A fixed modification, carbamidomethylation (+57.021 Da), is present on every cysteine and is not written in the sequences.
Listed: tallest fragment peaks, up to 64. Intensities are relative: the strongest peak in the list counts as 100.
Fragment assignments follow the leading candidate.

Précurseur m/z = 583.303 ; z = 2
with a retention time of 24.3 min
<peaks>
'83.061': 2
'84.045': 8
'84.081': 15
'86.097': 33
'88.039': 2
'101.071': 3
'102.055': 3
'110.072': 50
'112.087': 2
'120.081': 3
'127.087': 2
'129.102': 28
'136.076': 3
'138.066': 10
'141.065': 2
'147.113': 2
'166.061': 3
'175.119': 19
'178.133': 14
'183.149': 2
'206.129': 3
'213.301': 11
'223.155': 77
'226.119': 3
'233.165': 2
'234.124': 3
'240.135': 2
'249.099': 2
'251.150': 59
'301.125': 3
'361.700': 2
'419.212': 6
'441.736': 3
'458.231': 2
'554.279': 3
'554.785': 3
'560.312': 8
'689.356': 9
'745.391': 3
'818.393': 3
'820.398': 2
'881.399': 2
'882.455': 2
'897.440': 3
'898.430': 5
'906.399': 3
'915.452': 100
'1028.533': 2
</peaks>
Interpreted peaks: {"y1": 175.119, "y5": 560.312, "y6": 689.356, "y7": 818.393, "y8": 915.452, "y8^2": 458.231, "y9": 1028.533, "b2": 251.150, "y8-H2O": 897.440, "y8-NH3": 898.430, "a2": 223.155, "Imm-E-H2O": 84.045, "Imm-L/I": 86.097, "Imm-E": 102.055, "Imm-H": 110.072, "Imm-R-NH3": 112.087}
Shortlist:
- HLPEEGNTLR (prob. 99%)
Elemental formula: C49H80N16O17 | Calculated monoisotopic mass: 1164.5887 Da | Bond coverage: 6 of 9 | Protein: Synembryn-A (DPMN_000684, A0A9D4MJH0) | Residues: 393-402 | Protein's organism: Dreissena polymorpha | Order not shown by the fragments: G6-L9

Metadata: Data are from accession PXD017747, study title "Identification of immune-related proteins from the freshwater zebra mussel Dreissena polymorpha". Taxonomy: Dreissena polymorpha. Digest: trypsin. The mass spectrometer used for acquisition was Q Exactive HF.